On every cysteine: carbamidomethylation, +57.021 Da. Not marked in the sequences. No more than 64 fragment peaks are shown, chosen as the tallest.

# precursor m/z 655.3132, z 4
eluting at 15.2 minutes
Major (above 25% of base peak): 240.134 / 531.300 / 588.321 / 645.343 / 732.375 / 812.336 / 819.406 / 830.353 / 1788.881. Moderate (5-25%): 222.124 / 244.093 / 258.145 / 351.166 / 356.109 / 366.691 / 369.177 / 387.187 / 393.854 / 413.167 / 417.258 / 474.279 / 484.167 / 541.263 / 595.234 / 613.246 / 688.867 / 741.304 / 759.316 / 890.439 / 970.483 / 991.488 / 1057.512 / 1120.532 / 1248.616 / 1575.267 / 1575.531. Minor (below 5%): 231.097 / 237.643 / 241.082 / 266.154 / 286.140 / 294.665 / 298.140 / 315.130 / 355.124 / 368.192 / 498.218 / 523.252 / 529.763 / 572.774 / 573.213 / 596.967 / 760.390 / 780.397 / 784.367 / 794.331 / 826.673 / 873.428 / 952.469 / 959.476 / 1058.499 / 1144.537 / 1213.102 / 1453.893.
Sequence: GRLFGSNMNIADMPCSVHLLDDR
Chance of being right: 60%
Could also be: something unlisted [40%]
Neutral mass: 2617.224 Da
Identified fragments: 237.643: b4^2 | 266.154: b5^2 | 366.691: b7^2 | 474.279: b4 | 531.300: b5 | 572.774: b11-17^2 | 732.375: b7

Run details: The sample was sourced from Schistosoma mansoni. Adult worms perfused from mice at 45 days, fixed in RNAlater, microdissected; sonicated, RapiGest denaturation, reduction/alkylation, trypsin digestion; nano-LC-MS/MS DDA on Q Exactive HF, Orbitrap Fusion (CID/HCD) or Q Exactive (geLC). Recorded for this sample: material: esophageal fragment; time: adult, 45 days after mouse infection. Digestion enzyme: trypsin.